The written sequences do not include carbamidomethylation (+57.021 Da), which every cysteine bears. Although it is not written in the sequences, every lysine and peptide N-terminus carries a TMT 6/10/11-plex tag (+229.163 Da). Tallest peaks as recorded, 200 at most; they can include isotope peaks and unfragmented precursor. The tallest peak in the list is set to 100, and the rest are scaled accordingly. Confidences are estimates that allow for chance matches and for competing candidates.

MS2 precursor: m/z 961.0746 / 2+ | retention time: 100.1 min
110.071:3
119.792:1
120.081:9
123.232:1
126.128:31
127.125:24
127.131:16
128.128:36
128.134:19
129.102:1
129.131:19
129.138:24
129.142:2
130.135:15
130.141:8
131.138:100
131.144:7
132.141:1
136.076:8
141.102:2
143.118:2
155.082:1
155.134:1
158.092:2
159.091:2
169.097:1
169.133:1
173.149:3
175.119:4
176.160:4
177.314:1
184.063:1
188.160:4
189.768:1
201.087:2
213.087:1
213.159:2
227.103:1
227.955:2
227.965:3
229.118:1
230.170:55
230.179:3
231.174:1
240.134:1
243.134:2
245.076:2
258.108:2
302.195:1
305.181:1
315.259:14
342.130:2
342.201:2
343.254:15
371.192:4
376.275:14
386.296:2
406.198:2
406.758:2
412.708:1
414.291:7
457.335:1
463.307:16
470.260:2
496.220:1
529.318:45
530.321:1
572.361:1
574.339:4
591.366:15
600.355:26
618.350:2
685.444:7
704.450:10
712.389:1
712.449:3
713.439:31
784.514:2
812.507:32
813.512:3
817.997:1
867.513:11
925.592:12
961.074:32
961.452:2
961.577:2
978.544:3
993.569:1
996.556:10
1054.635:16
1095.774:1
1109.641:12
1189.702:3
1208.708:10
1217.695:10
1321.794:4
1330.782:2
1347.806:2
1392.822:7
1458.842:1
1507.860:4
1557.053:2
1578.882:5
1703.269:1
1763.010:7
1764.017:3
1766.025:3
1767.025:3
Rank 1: IADAIVLEYLQSK
Probability correct: 99%
Chemical formula: C83[13C]8H151N17[15N]2O25
Monoisotopic mass: 1920.1338 Da
Error: +0.5 ppm
Share of listed intensity explained: 88%
Cleavages seen: 12 of 12
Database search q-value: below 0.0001
Neutral mass: 1920.135 Da
Interpreted peaks: tag reporter 126.128; tag reporter 127.125; tag reporter 127.131; tag reporter 128.128; tag reporter 128.134; tag reporter 129.131; tag reporter 129.138; tag reporter 129.142; tag reporter 130.135; tag reporter 130.141; tag reporter 131.138; tag reporter 131.144; tag reporter isotope 132.141; imm Y 136.076; int. IV 213.159; tag ion 230.170; tag ion isotope 231.174; int. LE 243.134; int. ADA 258.108; a(1) 315.259; int. VLE 342.201; b(1) 343.254; int. ADAI 371.192; y(1) 376.275; a(2) 386.296; int. LEY 406.198; b(2) 414.291; y(2) 463.307; b(3) 529.318; b(3) isotope 530.321; a(4) 572.361; y(3)-NH3 574.339; y(3) 591.366; b(4) 600.355; a(5) 685.444; y(4) 704.450; b(5) 713.439; a(6) 784.514; b(6) 812.507; b(6) isotope 813.512; y(5) 867.513; b(7) 925.592; prec++ 961.074; prec++ isotope 961.577; y(6)-H2O 978.544; y(6) 996.556; b(8) 1054.635; y(7) 1109.641; a(9) 1189.702; y(8) 1208.708; b(9) 1217.695; y(9) 1321.794; b(10) 1330.782; y(10) 1392.822; b(11) 1458.842; y(11) 1507.860; y(12) 1578.882

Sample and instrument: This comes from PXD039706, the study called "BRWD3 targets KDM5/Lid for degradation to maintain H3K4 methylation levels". The sample analysed here came from Drosophila melanogaster. Cleaved with trypsin. Instrument and fragmentation method: Orbitrap Fusion, HCD.